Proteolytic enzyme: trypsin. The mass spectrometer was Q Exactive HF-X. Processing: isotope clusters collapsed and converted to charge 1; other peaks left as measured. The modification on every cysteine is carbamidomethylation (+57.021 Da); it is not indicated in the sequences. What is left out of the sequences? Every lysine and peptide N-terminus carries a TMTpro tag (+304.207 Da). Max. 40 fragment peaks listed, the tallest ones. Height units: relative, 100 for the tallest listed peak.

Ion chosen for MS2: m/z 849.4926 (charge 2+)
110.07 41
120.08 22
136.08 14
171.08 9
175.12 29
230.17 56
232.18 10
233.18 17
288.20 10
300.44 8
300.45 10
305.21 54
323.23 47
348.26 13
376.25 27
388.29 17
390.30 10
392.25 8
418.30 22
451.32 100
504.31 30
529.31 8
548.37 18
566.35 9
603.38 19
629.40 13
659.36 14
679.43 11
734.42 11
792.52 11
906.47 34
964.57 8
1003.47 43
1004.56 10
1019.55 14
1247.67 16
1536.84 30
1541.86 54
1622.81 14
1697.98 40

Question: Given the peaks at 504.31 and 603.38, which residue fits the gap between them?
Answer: Delta = 99.07; match: valine (V) (residue mass 99.07).

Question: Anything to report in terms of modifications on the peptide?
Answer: No modification to report.

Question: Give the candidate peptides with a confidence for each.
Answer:
1. AQVMGDILDK, 99%

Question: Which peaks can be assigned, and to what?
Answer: tag ion (305.21) | a1 (348.26) | b1 (376.25) | y1 (451.32) | b2 (504.31) | y2 (566.35) | b3 (603.38) | y3 (679.43) | b4 (734.42) | y4 (792.52) | b6 (906.47) | y6 (964.57) | b7 (1019.55) | b9 (1247.67) | parent (1697.98)

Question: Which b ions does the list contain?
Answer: b1, b2, b3, b4, b6, b7 and b9.

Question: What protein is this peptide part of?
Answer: Cardiomyopathy-associated protein 5 (CMYA5, Q8N3K9), residues 1780 to 1789.